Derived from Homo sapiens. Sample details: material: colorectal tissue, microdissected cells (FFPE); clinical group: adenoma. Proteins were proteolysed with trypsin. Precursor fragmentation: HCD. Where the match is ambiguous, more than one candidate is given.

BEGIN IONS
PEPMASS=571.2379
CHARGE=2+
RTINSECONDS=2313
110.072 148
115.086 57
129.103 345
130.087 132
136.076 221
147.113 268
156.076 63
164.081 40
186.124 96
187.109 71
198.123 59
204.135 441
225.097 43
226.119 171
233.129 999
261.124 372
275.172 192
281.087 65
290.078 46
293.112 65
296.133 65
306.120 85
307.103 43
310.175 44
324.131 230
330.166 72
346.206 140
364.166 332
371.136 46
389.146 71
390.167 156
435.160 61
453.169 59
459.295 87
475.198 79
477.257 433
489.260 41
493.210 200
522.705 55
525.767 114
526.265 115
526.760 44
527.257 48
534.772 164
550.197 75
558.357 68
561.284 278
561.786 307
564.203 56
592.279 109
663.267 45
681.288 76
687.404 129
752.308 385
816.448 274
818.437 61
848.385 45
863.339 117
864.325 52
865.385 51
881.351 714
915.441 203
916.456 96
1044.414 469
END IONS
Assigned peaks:
  147.113 y1
  204.135 y2
  364.166 y3
  493.210 y4
  592.279 y5
  752.308 y6
  881.351 y7
  1044.414 y8
  261.124 b2
  390.167 b3
  550.197 b4
  129.103 y1-H2O
  130.087 y1-NH3
  186.124 y2-H2O
  187.109 y2-NH3
  475.198 y4-H2O
  863.339 y7-H2O
  864.325 y7-NH3
  233.129 a2
  293.112 internal YE
  136.076 imm(Y)
What it could be:
  PYEC[Carbamidomethyl]VEC[Carbamidomethyl]GK (confidence 65%)
  PYEC[Carbamidomethyl]DLC[Carbamidomethyl]GK (confidence 20%)
The evidence is split between these peptides.
Measured neutral mass: 1140.461 Da